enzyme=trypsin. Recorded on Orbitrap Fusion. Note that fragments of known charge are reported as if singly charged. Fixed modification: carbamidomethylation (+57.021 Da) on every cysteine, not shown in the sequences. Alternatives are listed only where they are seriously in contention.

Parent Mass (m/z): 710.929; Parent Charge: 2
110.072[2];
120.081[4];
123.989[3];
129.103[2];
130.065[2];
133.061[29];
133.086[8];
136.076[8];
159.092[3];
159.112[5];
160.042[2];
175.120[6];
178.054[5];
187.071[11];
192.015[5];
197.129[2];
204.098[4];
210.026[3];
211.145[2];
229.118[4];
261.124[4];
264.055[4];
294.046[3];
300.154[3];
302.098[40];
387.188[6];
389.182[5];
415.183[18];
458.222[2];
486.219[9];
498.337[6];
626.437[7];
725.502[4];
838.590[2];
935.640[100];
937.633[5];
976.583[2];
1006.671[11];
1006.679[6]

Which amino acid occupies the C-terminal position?
R, arginine.

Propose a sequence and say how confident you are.
1. DADLAPLVKPLLR, probability 99%

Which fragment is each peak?
175.120	y1+
498.337	y4+
626.437	y5+
725.502	y6+
838.590	y7+
935.640	y8+
1006.679	y9+
187.071	b2+
302.098	b3+
415.183	b4+
486.219	b5+
387.188	a4+
458.222	a5+
211.145	internal PL
229.118	internal DL
300.154	internal ADL

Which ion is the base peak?
It is y8+ at m/z 935.640: the last 8 residues (PLVKPLLR), charge 1+.